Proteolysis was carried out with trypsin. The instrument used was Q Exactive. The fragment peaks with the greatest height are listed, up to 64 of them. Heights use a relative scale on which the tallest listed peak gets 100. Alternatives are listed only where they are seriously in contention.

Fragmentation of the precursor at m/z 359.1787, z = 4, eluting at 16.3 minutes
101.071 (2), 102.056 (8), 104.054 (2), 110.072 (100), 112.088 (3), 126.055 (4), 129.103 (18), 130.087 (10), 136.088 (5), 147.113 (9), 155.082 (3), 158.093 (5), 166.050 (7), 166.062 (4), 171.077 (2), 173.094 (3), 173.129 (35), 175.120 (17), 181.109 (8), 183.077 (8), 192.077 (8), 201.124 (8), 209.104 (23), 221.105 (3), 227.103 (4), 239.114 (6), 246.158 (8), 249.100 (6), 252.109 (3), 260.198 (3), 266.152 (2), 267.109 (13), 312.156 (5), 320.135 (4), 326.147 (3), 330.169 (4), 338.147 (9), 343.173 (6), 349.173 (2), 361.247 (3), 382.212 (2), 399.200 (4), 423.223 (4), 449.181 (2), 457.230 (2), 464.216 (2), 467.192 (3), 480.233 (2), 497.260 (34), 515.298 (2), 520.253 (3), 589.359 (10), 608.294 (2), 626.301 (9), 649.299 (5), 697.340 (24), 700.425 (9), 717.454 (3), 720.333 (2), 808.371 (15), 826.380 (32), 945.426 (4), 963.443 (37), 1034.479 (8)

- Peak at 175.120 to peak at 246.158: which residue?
  They sit 71.038 apart, and that matches alanine (A) (residue mass 71.037).

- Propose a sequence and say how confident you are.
  AQSLAHEAEHNAR (prob. 99%)

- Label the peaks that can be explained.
  101.071 = Imm-Q | 102.056 = Imm-E | 110.072 = Imm-H | 112.088 = Imm-R-17 | 158.093 = y1-17 | 173.129 = int. SL-28 | 175.120 = y1 | 181.109 = int. AH-28 | 183.077 = b2-17 | 201.124 = int. SL | 209.104 = int. AH | 239.114 = int. HE-28 | 246.158 = y2 | 249.100 = int. HE-18 | 252.109 = int. HN | 267.109 = int. HE | 320.135 = int. AHE-18 | 338.147 = int. AHE | 343.173 = y3-17 | 349.173 = y6^2+ | 382.212 = b4-18 | 467.192 = int. HEAE | 480.233 = y4-17 | 497.260 = y4 | 608.294 = y5-18 | 626.301 = y5 | 697.340 = y6 | 720.333 = b7-17 | 808.371 = y7-18 | 826.380 = y7 | 945.426 = y8-18 | 963.443 = y8 | 1034.479 = y9

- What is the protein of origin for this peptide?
  Methyl-accepting chemotaxis protein (HMPREF9195_02195, A0AA87NPN1, Treponema medium), residues 93 to 105.